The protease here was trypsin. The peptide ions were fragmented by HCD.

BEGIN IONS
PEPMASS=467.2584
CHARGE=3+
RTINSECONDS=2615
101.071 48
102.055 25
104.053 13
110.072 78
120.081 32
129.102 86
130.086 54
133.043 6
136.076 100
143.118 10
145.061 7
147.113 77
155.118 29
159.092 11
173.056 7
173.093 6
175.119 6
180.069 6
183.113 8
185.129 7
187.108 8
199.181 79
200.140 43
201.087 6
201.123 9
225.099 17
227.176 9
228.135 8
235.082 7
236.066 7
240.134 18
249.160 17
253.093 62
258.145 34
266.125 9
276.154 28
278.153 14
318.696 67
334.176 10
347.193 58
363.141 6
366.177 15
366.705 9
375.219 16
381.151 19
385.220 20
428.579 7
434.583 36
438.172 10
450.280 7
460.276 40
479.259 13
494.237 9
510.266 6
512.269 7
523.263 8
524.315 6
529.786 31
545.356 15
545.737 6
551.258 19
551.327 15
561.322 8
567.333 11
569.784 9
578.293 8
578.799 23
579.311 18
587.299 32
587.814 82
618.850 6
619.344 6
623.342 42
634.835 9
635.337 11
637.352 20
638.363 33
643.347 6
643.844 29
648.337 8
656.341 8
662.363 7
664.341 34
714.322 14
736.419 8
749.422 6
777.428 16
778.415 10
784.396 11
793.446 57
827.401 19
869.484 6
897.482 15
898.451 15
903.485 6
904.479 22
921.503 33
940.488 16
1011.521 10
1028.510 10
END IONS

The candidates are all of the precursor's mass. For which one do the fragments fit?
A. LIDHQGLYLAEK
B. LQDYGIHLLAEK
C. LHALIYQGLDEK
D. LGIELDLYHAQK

A; LIDHQGLYLAEK. Looking at matched b and y ions, we get 17 for A, 7 for B, 3 for C and 2 for D.

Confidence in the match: 0.99
Identified fragments: 147.11 is y1, 276.15 is y2, 347.19 is y3, 460.28 is y4, 623.34 is y5, 736.42 is y6, 793.45 is y7, 921.50 is y8, 529.79 is y9^2, 587.30 is y10^2, 643.84 is y11^2, 227.18 is b2, 479.26 is b4, 240.13 is b4^2, 664.34 is b6, 777.43 is b7, 940.49 is b8, 129.10 is y1-18, 130.09 is y1-17, 258.15 is y2-18, 903.49 is y8-18, 904.48 is y8-17, 578.29 is y10-18^2, 634.84 is y11-18^2, 199.18 is a2, 173.09 is int AE-28, 185.13 is int LA, 201.09 is int AE, 225.10 is int DH-28, 253.09 is int DH, 266.13 is int HQ, 334.18 is int GLY, 366.18 is int IDH, 381.15 is int DHQ, 438.17 is int DHQG, 494.24 is int IDHQ, 101.07 is Q immonium, 102.06 is E immonium, 110.07 is H immonium, 136.08 is Y immonium, 635.34 is y11-18^2 iso1